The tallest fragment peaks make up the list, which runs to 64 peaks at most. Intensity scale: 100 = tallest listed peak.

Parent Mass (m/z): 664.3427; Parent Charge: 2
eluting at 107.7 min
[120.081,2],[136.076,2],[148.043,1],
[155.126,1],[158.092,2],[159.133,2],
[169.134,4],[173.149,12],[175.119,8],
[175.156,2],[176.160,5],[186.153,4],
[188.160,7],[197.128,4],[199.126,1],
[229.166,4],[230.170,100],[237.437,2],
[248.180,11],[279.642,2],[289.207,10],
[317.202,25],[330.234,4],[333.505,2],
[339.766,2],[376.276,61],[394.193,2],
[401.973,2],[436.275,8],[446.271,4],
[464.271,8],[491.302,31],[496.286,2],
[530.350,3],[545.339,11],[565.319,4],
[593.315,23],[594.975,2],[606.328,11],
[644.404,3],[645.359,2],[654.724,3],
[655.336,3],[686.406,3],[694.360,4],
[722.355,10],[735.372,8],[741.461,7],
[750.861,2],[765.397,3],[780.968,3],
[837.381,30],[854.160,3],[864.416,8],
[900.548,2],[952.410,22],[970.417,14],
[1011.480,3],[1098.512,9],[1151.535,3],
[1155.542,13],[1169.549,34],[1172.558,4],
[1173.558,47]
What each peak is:
m/z 120.081: imm. F
m/z 230.170: cleaved tag
m/z 289.207: a1
m/z 317.202: b1
m/z 376.276: y1
m/z 436.275: a2
m/z 464.271: b2
m/z 491.302: y2
m/z 565.319: a3
m/z 593.315: b3
m/z 606.328: y3
m/z 655.336: p-H2O^2
m/z 694.360: a4
m/z 722.355: b4
m/z 735.372: y4
m/z 837.381: b5
m/z 864.416: y5
m/z 952.410: b6
m/z 1011.480: y6
Best candidate: [TMT6plex]-SFEEDDK[TMT6plex] - 99%
PTMs: a TMT 6/10/11-plex tag on the N-terminus and a TMT 6/10/11-plex tag on K7
Precursor error: -0.0 ppm
Protein: Transmembrane 9 superfamily member 2 (TM9SF2, Q99805)
Location: 274-280
Protein's organism: Homo sapiens
Measured neutral mass: 1326.671 Da
Residues whose order the peaks leave open: none

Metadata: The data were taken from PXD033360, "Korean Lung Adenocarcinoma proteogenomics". Sample origin: Homo sapiens. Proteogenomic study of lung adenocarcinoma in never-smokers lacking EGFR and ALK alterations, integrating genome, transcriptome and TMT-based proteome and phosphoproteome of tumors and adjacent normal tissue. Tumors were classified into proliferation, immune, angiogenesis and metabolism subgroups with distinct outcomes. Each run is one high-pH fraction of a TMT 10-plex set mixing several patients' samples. Conditions of this sample: material: lung tissue; clinical group: never-smoker lung adenocarcinoma without EGFR or ALK alteration; extract: tryptic peptides, high-pH reversed-phase fraction, global proteome; fraction: 13. Digestion was done with trypsin. Precursors were fragmented using HCD; instrument: Q Exactive.